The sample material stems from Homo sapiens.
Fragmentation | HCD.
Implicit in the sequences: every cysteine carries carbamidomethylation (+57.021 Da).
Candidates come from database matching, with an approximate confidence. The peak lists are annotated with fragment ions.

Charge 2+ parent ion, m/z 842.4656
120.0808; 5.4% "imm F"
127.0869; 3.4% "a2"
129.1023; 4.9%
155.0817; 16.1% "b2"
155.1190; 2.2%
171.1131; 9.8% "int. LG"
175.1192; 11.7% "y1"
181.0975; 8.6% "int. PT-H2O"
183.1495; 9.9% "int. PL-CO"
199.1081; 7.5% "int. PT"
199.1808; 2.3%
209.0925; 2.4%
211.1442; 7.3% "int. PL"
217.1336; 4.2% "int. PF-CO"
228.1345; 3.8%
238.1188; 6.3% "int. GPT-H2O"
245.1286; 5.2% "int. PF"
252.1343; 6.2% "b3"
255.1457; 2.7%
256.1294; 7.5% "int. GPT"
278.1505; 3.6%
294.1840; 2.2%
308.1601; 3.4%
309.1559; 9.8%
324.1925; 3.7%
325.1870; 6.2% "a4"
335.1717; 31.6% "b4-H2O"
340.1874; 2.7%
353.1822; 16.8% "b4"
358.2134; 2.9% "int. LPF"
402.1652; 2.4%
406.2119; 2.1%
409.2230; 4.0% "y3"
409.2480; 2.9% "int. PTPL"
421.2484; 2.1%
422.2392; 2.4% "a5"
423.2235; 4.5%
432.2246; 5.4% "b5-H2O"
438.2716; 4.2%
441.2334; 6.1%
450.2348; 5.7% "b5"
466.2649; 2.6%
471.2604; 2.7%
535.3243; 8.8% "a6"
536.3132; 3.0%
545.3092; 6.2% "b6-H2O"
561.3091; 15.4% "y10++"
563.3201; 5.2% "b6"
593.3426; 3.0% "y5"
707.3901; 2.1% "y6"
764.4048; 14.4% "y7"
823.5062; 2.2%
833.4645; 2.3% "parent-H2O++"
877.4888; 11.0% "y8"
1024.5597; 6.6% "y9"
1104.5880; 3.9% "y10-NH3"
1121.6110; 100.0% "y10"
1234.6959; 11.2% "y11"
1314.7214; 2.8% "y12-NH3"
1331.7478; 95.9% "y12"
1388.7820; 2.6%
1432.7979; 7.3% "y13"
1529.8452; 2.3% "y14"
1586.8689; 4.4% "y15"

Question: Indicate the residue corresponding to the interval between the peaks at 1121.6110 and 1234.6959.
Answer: The residue matching the gap of 113.0849 is leucine or isoleucine (L/I), residue mass 113.0841.

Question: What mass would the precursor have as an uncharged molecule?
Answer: With 1.00728 as the proton mass, (m/z − 1.00728) × 2 = 1682.917 Da.

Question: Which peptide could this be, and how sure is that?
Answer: {"PGPTPLPFLGNALSFR": "secure"}

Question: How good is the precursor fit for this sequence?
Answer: m/z (calc) = 842.4645; error = +1.3 ppm.

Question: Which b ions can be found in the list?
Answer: b2, b3, b4, b5 and b6.

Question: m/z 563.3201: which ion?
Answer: Ion: b6. m/z: 563.3201. Corresponds to the first 6 residues (PGPTPL), charge 1+.

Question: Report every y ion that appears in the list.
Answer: y1, y3, y5, y6, y7, y8, y9, y10, y11, y12, y13, y14 and y15.